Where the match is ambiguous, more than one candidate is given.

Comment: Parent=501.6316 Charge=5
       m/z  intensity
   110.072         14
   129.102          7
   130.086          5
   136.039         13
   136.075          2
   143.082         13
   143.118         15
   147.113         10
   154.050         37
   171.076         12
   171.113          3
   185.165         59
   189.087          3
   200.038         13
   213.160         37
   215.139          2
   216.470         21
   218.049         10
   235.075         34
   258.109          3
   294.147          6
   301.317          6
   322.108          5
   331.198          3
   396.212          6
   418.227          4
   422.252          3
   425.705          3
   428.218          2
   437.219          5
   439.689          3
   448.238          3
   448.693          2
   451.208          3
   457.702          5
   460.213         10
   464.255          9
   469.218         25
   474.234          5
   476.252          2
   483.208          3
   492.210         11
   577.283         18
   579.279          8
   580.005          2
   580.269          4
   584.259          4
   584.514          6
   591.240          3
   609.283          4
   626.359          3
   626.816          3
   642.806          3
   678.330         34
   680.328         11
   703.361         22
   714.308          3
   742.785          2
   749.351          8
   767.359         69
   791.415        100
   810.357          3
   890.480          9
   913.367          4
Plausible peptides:
* AVGRLEAVSHTSDMHCGYGDSPSK: strong, 90%
Modified residues: none
Elemental formula: C103H162N32O37S2
Monoisotopic mass: 2503.1220 Da
Precursor mass error: -0.2 ppm
Bond coverage: 9 of 23
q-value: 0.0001
Protein's organism: Mus musculus
Order not shown by the fragments: A1-V2, G3-E6, A7-H10, T11-D13, M14-H15, G17-D20, P22-S23
Annotation: y1 = 147.113, y3 = 331.198, y4 = 418.227, y8 = 810.357, y9 = 913.367, y11(2+) = 591.240, y14(2+) = 742.785, b2 = 171.113, b6 = 626.359, y1-H2O = 129.102, y1-NH3 = 130.086, a2 = 143.118, imm. H = 110.072, imm. Y = 136.075
Probable second peptide in the scan: SM[+15.9949]STDGLM[+15.9949]K [z=2] - b2 = 235.075, y2 = 294.147, y4 = 464.255, y5 = 579.279, y6 = 680.328, y7 = 767.359

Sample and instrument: The sample material stems from Mus musculus. Label-free total protein approach proteomics comparing young (1 month) and aged (22 month) mouse brains. Hippocampus, frontal cortex and cerebellum from five animals per age group were analysed to assess age-related changes in energy metabolism and neurotransmission proteins. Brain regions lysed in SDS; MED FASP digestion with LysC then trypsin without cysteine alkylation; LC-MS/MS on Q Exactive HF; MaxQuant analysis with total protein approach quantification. Recorded for this sample: strain: C57BL/10J; extract: SDS lysate, MED FASP LysC and trypsin digest. Peptides were produced with trypsin as the protease. Mass spectrometer Q Exactive HF, fragmentation HCD.